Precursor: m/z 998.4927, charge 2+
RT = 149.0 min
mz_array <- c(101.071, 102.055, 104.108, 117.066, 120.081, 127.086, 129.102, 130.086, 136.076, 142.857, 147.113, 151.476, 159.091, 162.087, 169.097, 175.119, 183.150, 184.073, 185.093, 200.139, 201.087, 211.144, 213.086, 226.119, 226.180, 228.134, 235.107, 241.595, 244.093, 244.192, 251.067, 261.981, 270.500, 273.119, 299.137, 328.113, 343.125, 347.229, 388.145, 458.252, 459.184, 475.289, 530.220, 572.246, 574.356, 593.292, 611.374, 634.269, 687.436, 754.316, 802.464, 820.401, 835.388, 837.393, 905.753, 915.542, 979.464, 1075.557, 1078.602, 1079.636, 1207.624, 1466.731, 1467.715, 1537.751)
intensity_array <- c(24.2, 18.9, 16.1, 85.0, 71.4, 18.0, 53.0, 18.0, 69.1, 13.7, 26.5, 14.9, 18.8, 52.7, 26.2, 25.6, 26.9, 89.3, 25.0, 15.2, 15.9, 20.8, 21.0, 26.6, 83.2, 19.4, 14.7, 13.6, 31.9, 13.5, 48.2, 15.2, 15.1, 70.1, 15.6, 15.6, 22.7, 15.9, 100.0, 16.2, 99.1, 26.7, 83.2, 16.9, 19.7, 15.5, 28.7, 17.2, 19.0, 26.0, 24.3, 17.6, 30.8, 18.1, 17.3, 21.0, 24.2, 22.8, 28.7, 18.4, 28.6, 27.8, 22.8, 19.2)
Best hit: (cam)-SQDAAMQEYIDLVQSLK
Probability correct: 75%
Not ruled out: none
Measured neutral mass: 1994.971 Da
Labelled peaks: 101.071 [imm. Q] | 102.055 [imm. E] | 117.066 [a(1)] | 129.102 [y(1)-H2O] | 130.086 [y(1)-NH3] | 136.076 [imm. Y] | 147.113 [y(1)] | 273.119 [b(2)] | 347.229 [y(3)] | 388.145 [b(3)] | 458.252 [y(4)-NH3] | 459.184 [b(4)] | 475.289 [y(4)] | 530.220 [b(5)] | 574.356 [y(5)] | 687.436 [y(6)] | 802.464 [y(7)] | 915.542 [y(8)] | 1078.602 [y(9)] | 1466.731 [y(12)]

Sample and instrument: Derived from Chlorella vulgaris. The sample: material: whole cells; treatment: spark discharge; extract: pellet; time: directly processed. Proteins were cut into peptides with trypsin. MS instrument: Q Exactive | fragmentation: HCD.